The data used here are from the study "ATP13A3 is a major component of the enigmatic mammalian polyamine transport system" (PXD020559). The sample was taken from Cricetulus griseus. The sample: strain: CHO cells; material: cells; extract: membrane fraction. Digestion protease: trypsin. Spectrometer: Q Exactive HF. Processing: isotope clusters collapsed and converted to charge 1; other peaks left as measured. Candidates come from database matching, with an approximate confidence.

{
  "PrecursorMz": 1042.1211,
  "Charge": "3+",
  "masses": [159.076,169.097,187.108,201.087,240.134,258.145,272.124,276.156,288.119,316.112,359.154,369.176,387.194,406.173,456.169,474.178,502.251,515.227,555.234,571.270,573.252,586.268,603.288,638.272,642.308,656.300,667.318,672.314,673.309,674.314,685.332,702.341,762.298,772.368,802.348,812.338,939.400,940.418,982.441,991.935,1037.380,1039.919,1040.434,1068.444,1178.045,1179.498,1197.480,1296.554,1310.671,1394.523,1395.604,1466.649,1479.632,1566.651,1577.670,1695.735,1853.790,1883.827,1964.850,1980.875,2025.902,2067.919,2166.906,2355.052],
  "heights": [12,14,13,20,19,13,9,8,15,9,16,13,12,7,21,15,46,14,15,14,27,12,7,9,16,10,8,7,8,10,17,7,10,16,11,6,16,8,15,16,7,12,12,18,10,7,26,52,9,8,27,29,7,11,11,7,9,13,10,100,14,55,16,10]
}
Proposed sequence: VSAEADVTSVSPGMTQAVVEEHC[Carbamidomethyl]AS[Phospho]PEEK
Chance of being right: 99%
PTMs: carbamidomethylation on C23 and phosphorylation on S25 | Matched intensity: 68% | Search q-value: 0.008 | Stretches of unproven order: V1-S2, A5-D6, T8-S11, P12-V18, V19-E21, H22-S25, P26-E27, E28-K29
Interpreted peaks: {"159.076": "internal-SA", "169.097": "b2-H2O+", "187.108": "b2+", "201.087": "internal-AE", "240.134": "b3-H2O+", "258.145": "b3+", "272.124": "internal-AEA", "276.156": "y2+", "288.119": "internal-SAE", "316.112": "internal-EAD", "359.154": "internal-SAEA", "369.176": "b4-H2O+", "387.194": "b4+", "502.251": "y4+", "515.227": "internal-PGMTQ", "555.234": "b6-H2O+", "571.270": "y5-H3PO4+", "573.252": "b6+", "586.268": "internal-PGMTQA", "642.308": "y6-H3PO4+", "672.314": "b7+", "802.348": "y7-H3PO4+", "939.400": "y8-H3PO4+", "1037.380": "y8+", "1039.919": "y18++", "1068.444": "y9-H3PO4+", "1178.045": "y22-H3PO4++", "1197.480": "y10-H3PO4+", "1296.554": "y11-H3PO4+", "1394.523": "y11+", "1466.649": "y13-H3PO4+", "1883.827": "y17-H3PO4+", "1980.875": "y18-H3PO4+", "2067.919": "y19-H3PO4+", "2355.052": "y22-H3PO4+"}